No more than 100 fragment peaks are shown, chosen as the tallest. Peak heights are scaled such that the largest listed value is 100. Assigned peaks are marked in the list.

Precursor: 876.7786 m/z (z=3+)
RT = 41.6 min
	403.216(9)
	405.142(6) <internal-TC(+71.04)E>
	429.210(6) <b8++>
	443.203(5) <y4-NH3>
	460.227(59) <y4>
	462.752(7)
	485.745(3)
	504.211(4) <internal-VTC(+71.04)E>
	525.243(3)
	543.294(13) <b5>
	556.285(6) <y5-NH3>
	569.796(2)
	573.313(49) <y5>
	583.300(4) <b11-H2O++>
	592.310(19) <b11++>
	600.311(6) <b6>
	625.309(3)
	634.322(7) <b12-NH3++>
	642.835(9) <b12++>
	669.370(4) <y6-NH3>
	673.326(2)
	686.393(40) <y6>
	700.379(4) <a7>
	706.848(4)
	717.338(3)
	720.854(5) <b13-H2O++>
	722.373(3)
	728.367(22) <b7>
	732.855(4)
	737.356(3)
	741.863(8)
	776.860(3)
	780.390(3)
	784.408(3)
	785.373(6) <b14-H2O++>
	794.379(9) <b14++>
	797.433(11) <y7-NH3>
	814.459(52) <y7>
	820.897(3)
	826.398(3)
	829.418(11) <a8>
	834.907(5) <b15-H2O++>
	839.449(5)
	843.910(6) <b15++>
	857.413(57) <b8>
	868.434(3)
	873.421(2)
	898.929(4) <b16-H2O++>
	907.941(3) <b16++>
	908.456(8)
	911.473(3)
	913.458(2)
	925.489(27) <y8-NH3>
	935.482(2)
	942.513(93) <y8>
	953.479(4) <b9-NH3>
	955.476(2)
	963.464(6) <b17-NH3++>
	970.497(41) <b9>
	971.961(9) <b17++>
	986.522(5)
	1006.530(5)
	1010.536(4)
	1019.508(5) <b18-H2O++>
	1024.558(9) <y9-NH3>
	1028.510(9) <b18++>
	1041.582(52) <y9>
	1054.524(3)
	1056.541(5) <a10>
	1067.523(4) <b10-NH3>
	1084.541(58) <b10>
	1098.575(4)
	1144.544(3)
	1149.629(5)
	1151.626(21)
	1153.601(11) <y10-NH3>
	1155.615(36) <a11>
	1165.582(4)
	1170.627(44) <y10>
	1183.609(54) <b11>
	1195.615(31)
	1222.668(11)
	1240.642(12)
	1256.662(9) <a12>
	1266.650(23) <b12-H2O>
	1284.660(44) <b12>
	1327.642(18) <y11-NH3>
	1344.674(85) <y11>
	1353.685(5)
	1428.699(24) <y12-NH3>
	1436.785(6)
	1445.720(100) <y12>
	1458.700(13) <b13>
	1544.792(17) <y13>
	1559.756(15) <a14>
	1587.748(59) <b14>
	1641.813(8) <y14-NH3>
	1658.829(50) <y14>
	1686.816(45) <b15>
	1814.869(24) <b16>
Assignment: GRDTLGQEINVTC(+71.04)EVQQLLGNNR (probable)
Chemical formula: C107H182N36O39S; Monoisotopic mass: 2627.3086 Da; Precursor mass error: +2.1 ppm; Intensity explained: 87%; Protein: ATP synthase subunit beta, chloroplastic (atpB, P19366); Organism: Arabidopsis thaliana; Precursor neutral mass: 2627.314 Da; Stretches of unproven order: G1-L5, G20-R23

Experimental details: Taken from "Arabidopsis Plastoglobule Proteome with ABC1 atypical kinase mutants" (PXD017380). The biological material was derived from Arabidopsis thaliana. Experimental condition: strain: Col-0; time: 2.5 weeks growth; medium: soil, 16 hour photoperiod. Protein cleavage by trypsin. Instrument = Q Exactive.